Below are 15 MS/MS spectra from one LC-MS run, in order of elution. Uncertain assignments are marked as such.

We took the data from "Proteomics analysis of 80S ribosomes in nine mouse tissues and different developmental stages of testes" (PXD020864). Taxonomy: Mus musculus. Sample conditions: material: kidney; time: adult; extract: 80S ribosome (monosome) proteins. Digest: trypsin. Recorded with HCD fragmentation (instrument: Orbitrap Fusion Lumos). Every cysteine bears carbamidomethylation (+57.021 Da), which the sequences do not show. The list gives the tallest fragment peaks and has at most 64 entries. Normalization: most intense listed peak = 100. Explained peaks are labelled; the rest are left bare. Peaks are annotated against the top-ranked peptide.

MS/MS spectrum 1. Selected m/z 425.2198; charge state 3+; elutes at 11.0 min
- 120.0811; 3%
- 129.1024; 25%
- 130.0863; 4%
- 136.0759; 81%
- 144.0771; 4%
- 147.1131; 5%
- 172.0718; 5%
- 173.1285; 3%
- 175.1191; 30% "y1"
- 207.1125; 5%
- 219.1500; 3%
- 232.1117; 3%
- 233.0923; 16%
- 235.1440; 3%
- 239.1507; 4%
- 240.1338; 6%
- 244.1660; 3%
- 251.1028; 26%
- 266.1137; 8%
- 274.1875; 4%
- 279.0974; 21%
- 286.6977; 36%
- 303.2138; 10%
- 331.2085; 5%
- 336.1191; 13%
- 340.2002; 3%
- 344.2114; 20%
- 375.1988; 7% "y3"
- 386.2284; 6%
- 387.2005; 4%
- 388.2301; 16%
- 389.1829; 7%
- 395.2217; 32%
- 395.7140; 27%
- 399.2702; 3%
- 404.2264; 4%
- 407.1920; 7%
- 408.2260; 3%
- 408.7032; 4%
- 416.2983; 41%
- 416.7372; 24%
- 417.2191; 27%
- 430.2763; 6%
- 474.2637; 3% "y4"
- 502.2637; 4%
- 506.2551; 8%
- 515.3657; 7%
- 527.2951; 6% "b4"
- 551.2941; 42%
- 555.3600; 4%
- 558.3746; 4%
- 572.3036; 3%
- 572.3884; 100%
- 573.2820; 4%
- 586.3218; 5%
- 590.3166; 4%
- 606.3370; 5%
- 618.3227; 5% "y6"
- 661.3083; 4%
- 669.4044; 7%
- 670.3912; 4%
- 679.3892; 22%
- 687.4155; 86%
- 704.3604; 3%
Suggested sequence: RLQEEGSVEAR, probability 90%
Formula: C51H88N18O20
Backbone bonds with an ion: 5 of 10
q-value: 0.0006
Further peaks fit a co-eluting peptide: YDGVIKR/2 at m/z 425.74, with b2 279.0974 | y2 303.2138 | b3 336.1191 | y3 416.2983 | y4 515.3657 | y5 572.3884 | y6 687.4155

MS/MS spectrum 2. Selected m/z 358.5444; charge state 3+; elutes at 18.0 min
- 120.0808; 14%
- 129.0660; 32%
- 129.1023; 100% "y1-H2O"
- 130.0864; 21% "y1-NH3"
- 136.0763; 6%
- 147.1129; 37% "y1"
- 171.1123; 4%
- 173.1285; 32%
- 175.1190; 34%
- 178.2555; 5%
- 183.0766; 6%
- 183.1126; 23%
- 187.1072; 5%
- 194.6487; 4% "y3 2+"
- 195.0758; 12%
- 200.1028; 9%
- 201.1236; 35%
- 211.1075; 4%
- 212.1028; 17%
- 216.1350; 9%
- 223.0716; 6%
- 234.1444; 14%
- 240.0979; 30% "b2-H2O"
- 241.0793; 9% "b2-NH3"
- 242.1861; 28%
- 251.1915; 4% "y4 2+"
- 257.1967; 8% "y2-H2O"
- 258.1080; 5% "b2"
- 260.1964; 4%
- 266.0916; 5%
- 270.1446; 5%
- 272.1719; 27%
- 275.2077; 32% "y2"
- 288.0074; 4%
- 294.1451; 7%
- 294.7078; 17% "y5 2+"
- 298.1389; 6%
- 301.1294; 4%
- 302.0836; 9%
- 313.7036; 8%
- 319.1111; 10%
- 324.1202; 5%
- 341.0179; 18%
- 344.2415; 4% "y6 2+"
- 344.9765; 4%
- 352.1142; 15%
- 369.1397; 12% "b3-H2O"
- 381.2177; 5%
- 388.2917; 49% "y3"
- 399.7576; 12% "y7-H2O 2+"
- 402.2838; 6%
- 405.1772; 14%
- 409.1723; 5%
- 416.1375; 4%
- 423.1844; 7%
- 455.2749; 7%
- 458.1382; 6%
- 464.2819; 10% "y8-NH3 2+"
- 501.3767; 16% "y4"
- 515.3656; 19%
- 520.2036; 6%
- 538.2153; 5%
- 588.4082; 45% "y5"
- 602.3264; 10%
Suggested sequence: EQEVSILKK, probability 98%
Formula: C47H84N12O16
Backbone bonds with an ion: 7 of 8
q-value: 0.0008

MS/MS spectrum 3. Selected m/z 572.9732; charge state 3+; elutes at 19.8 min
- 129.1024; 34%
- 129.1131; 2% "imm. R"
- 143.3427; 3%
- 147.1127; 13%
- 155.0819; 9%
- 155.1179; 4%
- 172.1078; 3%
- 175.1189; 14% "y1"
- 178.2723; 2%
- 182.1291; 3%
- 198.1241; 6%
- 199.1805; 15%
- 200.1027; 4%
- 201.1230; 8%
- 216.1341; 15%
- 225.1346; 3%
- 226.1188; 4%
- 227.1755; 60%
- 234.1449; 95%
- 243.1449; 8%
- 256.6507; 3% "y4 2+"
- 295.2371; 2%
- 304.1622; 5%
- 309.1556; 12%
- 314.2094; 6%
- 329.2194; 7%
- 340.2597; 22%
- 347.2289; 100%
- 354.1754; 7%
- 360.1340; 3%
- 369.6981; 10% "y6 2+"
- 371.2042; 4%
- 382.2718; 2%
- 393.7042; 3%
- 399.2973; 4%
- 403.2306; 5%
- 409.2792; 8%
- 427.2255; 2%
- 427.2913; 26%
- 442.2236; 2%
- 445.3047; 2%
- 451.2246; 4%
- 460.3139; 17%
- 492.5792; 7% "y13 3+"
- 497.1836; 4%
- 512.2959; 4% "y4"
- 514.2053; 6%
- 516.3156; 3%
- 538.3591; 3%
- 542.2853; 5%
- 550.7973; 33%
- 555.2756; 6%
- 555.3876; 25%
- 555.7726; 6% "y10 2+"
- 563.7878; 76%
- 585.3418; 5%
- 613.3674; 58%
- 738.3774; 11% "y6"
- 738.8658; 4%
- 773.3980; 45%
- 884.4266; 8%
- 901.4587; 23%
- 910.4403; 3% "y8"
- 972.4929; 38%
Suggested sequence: LKHVESIGDPEHISR, probability 90%
Formula: C74H121N23O24
Backbone bonds with an ion: 6 of 14
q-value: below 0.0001

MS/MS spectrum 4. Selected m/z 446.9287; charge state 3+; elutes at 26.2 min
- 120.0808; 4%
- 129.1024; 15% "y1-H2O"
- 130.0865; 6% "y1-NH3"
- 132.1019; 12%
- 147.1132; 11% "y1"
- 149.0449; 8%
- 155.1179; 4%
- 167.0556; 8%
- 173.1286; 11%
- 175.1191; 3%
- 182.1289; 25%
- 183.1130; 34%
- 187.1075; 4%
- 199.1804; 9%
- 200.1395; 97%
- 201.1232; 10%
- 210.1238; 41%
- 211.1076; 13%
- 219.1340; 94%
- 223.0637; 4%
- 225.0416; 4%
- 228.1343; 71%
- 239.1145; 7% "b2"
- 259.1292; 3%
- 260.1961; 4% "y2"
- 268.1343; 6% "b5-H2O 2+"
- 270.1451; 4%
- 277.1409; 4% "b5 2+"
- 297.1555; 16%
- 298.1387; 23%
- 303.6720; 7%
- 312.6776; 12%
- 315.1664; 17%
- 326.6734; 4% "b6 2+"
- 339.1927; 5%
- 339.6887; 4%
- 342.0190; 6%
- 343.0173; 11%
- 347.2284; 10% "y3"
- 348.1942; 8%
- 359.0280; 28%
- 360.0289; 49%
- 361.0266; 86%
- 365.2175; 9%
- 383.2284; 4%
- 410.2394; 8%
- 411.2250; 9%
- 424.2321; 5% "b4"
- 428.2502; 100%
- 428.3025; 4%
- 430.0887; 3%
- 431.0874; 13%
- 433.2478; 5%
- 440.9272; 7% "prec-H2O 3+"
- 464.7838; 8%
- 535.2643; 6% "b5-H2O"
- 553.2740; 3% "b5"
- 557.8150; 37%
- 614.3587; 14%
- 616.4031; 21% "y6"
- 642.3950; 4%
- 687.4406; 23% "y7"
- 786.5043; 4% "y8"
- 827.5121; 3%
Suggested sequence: HTGKEVAGLVSLK, probability 90%
Formula: C59H103N17O18
Backbone bonds with an ion: 8 of 12
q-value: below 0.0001

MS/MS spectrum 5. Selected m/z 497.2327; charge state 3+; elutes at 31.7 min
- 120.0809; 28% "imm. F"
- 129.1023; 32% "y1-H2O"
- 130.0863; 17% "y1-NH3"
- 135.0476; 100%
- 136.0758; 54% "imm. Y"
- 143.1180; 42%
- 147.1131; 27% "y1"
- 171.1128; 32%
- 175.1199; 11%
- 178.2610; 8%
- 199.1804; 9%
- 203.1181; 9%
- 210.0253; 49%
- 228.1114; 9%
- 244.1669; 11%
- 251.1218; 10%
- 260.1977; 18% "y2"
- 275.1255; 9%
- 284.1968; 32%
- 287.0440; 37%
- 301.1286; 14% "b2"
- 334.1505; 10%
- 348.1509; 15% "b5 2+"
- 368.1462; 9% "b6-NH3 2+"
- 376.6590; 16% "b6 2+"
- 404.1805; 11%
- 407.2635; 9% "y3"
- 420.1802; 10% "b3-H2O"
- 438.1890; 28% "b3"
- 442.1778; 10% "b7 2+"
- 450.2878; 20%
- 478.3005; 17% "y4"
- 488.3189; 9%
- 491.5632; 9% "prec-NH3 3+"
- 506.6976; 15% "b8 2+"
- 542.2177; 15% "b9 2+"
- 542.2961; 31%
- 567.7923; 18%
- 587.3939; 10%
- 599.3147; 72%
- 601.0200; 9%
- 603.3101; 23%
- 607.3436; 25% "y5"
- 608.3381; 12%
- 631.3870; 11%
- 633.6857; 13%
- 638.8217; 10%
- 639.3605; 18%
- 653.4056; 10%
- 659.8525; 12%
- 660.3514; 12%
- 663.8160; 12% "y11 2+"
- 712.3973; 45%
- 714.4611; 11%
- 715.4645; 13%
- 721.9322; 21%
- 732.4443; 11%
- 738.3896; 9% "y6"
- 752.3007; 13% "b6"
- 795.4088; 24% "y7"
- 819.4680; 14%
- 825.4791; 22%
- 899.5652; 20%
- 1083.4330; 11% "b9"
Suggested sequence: YHHQEGMEAFLK, probability 99%
Formula: C67H96N18O19S
Backbone bonds with an ion: 10 of 11
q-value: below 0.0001

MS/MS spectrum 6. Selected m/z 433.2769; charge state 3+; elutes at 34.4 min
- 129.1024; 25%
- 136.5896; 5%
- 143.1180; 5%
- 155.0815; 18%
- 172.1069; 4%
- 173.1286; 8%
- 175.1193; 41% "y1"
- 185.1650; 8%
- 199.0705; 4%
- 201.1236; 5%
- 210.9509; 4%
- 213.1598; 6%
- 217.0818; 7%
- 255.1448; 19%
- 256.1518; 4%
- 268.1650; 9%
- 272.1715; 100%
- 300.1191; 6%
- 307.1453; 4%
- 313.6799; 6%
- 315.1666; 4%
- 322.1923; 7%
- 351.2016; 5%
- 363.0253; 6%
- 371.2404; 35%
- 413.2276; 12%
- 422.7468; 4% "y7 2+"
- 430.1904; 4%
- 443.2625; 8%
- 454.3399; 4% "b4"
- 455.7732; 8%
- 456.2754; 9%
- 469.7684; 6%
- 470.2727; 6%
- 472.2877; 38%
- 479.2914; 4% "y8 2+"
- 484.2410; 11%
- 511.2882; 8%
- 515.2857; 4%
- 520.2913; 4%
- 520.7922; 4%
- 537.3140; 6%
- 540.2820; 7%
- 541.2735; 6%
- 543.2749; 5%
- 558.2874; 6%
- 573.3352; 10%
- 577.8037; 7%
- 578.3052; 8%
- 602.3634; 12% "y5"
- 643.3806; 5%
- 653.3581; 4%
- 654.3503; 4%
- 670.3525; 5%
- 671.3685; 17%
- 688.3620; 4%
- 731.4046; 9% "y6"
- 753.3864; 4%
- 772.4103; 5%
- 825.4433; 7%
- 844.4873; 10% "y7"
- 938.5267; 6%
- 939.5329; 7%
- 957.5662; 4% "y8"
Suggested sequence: KLVILEGELKR, probability 90%
Formula: C59H108N16O16
Backbone bonds with an ion: 5 of 10
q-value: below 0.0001

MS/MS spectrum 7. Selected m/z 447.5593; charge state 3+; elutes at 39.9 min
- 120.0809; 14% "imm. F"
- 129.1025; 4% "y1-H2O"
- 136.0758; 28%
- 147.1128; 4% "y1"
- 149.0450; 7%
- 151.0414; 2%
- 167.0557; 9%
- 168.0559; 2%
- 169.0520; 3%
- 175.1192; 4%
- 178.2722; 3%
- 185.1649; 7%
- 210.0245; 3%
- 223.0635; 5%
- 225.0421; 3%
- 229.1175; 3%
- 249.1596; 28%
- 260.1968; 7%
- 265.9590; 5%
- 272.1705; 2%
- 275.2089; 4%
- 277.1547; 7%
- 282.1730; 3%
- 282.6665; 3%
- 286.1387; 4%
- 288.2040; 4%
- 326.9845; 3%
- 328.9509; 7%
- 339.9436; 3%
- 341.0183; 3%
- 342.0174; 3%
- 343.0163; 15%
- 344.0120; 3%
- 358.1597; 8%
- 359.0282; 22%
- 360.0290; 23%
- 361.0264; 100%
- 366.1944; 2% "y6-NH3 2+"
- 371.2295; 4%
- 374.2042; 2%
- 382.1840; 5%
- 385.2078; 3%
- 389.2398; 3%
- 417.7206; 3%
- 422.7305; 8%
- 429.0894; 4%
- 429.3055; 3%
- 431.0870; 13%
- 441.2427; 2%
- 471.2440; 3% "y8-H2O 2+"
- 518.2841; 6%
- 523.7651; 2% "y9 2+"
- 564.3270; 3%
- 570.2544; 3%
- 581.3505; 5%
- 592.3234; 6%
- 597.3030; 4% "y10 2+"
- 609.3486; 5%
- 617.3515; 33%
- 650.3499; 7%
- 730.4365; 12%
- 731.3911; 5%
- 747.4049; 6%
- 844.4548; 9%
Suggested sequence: FFSNPKDFNPK, probability 90%
Formula: C64H89N15O17
Backbone bonds with an ion: 3 of 10
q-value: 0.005
Further peaks fit a co-eluting peptide: YLVEEIK/2 at m/z 447.25, with y2 260.1968 | b2 277.1547 | y3 389.2398 | y4 518.2841 | y5 617.3515 | y6 730.4365

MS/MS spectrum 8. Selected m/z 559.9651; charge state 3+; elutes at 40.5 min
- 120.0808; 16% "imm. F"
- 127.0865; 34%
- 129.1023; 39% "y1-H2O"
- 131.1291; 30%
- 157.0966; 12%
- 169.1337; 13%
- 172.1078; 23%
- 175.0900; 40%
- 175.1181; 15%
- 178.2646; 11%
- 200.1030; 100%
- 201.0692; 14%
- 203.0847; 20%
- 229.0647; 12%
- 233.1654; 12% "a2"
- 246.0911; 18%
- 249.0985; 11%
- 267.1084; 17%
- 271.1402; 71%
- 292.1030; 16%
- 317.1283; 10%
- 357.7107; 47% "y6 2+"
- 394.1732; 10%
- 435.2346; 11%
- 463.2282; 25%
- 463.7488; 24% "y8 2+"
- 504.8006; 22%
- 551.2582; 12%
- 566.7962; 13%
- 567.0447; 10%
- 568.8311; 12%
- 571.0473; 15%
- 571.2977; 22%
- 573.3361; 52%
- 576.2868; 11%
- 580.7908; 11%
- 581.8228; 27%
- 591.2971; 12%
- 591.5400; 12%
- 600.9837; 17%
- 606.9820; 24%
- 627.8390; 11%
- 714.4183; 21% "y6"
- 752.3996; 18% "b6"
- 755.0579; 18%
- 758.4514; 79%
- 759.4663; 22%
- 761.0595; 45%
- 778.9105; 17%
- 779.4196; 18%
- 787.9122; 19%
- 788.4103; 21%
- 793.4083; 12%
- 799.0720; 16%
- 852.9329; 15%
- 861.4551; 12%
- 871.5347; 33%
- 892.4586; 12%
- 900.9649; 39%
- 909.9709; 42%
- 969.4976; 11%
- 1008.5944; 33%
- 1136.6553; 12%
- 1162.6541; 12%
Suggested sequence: FLTFKDPDPKEVNK, probability 60%; or anything else, probability 40%

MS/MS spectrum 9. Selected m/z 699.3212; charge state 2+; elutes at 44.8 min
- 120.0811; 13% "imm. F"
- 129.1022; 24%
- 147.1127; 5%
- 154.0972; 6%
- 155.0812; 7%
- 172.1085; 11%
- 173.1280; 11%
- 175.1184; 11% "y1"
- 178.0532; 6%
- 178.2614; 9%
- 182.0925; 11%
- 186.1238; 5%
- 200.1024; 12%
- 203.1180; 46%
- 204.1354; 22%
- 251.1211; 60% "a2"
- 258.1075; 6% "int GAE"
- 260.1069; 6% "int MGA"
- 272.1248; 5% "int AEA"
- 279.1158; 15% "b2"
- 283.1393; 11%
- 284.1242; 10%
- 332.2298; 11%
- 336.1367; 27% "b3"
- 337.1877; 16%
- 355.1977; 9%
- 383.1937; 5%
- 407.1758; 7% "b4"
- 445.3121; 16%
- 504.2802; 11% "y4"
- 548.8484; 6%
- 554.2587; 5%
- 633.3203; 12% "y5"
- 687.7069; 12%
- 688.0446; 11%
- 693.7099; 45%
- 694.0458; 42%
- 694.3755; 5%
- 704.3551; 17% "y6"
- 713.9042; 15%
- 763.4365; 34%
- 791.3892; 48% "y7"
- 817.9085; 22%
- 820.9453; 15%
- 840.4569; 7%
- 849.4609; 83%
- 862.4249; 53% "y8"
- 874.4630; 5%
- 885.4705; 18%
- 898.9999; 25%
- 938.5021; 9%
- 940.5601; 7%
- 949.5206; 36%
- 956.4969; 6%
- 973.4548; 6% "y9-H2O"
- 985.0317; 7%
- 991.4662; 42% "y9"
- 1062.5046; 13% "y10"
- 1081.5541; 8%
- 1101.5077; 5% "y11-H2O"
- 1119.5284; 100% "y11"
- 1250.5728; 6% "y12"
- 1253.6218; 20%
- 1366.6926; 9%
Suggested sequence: FMGAEASAESIER, probability 99%
Formula: C58H92N16O22S
Backbone bonds with an ion: 10 of 12
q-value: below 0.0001

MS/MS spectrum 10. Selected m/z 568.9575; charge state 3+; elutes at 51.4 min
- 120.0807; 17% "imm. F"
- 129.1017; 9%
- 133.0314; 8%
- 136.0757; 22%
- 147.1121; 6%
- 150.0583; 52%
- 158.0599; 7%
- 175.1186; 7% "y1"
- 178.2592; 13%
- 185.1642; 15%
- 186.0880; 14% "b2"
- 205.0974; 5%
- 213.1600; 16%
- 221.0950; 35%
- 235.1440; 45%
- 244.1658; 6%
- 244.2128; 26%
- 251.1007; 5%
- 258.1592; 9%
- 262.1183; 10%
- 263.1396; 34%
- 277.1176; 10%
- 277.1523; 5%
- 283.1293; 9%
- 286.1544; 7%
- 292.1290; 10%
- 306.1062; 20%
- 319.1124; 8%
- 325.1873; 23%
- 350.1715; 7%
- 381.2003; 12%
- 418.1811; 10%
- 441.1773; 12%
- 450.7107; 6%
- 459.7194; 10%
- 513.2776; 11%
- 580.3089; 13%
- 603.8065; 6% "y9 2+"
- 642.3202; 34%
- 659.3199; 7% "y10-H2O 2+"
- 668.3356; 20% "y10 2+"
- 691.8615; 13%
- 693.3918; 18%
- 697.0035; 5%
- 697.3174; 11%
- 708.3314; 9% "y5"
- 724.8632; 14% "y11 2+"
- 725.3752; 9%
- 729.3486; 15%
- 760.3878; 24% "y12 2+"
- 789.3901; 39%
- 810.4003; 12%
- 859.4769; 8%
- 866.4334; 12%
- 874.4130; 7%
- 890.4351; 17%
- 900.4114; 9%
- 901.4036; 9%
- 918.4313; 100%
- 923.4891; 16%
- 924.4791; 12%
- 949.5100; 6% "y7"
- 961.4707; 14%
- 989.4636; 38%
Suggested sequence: ANALEEQLKEQEFR, probability 90%
Formula: C73H117N21O26
Backbone bonds with an ion: 7 of 13
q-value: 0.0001
Further peaks fit a co-eluting peptide: QRIDEFEAM/2 at m/z 569.76, with y1 150.0583 | y2 221.0950 | b4 513.2776 | b5 642.3202 | b6 789.3901 | b7 918.4313 | b8 989.4636

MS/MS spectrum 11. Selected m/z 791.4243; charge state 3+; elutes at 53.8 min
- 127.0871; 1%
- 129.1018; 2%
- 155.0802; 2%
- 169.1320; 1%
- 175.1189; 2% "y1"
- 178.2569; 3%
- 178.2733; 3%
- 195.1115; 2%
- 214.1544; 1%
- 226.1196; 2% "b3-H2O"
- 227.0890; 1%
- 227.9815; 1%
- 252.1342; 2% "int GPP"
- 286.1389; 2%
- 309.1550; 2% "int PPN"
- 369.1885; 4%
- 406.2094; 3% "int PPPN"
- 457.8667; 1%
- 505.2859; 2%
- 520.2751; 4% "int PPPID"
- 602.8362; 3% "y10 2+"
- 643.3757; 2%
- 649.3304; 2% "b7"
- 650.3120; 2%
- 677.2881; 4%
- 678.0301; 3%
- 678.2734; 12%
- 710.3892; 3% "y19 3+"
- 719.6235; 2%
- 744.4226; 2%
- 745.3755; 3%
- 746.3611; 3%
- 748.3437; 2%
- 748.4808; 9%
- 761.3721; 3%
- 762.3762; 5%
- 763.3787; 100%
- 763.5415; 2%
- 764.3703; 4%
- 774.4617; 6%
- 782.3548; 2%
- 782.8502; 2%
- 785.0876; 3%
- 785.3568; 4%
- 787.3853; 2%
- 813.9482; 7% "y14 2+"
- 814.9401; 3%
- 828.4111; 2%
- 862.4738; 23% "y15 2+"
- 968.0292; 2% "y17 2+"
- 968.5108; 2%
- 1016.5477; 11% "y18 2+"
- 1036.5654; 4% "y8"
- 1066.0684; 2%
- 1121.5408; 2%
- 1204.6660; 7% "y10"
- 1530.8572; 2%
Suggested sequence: VSGPPPNPPPIDPASLEEFKKR, probability 90%
Formula: C108H170N28O32
Backbone bonds with an ion: 8 of 21
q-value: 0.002

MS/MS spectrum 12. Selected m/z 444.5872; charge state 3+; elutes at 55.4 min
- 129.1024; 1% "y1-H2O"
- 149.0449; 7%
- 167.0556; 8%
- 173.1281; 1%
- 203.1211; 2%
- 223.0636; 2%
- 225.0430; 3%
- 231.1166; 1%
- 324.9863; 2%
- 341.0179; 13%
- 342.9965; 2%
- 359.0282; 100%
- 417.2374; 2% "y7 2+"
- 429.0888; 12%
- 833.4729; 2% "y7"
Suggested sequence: NAITVPFKAWGK, probability 60%; or anything else, probability 40%

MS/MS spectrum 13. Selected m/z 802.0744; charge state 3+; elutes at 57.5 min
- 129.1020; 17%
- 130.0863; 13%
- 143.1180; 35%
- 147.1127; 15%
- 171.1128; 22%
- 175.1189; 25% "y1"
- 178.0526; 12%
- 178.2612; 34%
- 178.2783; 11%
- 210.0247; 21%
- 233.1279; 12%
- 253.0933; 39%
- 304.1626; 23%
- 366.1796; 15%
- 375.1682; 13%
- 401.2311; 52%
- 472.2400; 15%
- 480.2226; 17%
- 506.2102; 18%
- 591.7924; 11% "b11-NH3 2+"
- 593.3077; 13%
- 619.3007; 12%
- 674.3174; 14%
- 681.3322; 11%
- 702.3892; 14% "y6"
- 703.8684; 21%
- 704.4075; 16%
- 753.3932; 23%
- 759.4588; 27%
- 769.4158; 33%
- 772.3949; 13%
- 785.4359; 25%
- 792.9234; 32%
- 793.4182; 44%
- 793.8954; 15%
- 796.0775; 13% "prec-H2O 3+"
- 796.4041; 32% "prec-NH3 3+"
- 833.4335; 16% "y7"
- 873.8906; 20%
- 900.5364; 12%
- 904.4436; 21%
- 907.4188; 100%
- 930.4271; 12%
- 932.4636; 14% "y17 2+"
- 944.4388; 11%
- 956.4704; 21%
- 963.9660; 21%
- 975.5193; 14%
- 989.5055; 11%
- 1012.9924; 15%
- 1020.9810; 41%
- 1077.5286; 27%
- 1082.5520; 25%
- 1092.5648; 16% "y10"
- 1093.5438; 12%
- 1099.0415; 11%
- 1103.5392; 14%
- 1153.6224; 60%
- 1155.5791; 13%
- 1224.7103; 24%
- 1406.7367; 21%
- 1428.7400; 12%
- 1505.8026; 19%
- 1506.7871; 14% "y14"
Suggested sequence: QAEVLGYHAMVLSTAMQGDVKR, probability 90%
Formula: C103H170N30O32S2
Backbone bonds with an ion: 6 of 21
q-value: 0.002

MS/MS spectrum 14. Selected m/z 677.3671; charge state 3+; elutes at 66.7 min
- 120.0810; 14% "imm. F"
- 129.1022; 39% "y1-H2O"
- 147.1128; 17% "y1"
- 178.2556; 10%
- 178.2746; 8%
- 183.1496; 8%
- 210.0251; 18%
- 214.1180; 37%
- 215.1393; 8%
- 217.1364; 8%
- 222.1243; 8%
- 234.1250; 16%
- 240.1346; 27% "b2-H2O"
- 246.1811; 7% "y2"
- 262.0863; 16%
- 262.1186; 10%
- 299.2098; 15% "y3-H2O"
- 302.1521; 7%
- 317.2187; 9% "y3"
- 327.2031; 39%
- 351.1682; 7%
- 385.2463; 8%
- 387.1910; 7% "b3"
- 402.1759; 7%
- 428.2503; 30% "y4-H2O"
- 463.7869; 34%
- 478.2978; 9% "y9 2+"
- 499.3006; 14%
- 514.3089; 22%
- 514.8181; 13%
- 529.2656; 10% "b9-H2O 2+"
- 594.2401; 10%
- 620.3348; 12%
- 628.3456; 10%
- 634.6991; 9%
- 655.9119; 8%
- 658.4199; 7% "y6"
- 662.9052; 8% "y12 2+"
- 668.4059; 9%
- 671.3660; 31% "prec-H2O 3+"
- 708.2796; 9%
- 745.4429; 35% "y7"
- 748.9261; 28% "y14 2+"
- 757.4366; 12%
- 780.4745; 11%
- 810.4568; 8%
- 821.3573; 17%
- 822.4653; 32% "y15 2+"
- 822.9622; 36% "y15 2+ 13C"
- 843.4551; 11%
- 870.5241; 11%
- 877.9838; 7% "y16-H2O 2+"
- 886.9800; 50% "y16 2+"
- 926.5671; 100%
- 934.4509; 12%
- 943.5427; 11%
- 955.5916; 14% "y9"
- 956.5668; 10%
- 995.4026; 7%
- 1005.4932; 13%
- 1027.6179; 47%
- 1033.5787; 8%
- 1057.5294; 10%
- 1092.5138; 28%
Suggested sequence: EKEFGDRVNPLSVLEAVK, probability 99%
Formula: C90H148N24O29
Backbone bonds with an ion: 10 of 17
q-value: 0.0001

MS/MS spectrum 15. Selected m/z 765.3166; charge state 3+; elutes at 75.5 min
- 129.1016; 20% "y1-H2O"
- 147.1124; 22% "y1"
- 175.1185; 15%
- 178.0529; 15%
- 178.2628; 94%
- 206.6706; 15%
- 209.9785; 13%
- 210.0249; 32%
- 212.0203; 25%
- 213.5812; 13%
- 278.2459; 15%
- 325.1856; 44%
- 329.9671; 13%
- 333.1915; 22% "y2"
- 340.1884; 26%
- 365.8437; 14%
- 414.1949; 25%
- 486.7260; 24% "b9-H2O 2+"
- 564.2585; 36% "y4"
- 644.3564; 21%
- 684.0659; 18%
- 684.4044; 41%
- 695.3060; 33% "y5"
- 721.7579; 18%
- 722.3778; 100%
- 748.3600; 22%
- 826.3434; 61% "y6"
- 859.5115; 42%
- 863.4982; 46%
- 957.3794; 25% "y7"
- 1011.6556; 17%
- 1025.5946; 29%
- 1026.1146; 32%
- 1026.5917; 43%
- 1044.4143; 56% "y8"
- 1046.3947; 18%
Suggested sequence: EKGEATCITEMSMMMACWK, probability 90%
Formula: C93H152N24O31S6
Backbone bonds with an ion: 7 of 18
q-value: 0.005